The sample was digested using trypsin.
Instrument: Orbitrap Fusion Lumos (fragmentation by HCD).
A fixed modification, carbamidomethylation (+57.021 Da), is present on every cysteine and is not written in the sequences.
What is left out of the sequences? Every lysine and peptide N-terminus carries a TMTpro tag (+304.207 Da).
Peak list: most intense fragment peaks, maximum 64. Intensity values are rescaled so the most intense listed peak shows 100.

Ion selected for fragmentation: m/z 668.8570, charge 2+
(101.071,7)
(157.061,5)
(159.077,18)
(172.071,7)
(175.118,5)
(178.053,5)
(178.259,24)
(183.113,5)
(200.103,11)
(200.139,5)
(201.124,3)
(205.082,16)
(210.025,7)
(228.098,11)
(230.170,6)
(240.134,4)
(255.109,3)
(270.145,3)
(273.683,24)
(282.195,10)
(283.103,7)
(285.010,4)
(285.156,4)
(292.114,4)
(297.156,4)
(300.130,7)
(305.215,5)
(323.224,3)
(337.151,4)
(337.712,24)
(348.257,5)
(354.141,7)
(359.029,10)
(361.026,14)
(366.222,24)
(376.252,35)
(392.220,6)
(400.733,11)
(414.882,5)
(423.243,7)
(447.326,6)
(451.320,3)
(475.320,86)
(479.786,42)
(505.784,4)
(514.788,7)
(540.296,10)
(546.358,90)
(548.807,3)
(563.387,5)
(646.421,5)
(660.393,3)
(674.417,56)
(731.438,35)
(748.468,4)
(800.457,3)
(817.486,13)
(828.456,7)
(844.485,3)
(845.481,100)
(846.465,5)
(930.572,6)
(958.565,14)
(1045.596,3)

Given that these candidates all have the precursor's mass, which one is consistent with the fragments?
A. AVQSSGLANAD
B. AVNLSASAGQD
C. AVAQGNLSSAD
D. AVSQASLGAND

Which one? C, AVAQGNLSSAD.

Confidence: secure, 99%
Fragment annotation:
* 101.071 = imm(Q)
* 159.077 = int(SA)
* 172.071 = int(GN)
* 183.113 = int(LS-H2O)
* 200.103 = int(AQ)
* 201.124 = int(LS)
* 205.082 = y2
* 285.156 = int(GNL)
* 292.114 = y3
* 300.130 = int(QGN)
* 305.215 = cleaved tag
* 348.257 = a1
* 376.252 = b1
* 447.326 = a2
* 475.320 = b2
* 546.358 = b3
* 646.421 = a4
* 674.417 = b4
* 731.438 = b5
* 817.486 = a6
* 828.456 = b6-NH3
* 845.481 = b6
* 930.572 = a7
* 958.565 = b7
* 1045.596 = b8